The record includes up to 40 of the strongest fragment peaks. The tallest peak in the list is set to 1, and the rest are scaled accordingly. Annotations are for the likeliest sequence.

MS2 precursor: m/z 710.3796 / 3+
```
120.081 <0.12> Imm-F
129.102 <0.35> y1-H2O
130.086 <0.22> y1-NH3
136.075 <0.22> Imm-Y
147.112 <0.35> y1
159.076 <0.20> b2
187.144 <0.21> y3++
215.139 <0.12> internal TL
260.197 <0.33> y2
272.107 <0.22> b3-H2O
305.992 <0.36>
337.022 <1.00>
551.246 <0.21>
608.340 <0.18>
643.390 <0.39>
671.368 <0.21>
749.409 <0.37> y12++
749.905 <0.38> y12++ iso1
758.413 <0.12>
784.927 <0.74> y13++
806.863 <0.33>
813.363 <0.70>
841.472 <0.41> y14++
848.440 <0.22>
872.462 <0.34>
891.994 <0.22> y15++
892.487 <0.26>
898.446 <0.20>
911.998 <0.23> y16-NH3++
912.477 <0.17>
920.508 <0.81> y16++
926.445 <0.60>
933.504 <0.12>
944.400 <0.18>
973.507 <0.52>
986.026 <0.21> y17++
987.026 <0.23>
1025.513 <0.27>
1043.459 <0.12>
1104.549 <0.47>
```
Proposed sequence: ASMGTLAFDEYGRPFLIIK (90%)
Chemical formula: C99H153N23O27S; Precursor mass error: +6.7 ppm; Backbone bonds with an ion: 9 of 18; Protein match: T-complex protein 1 subunit epsilon (CCT5, P48643); Measured neutral mass: 2128.117 Da

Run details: Organism of origin: Homo sapiens. The protease here was trypsin. Fragment ions were generated by HCD.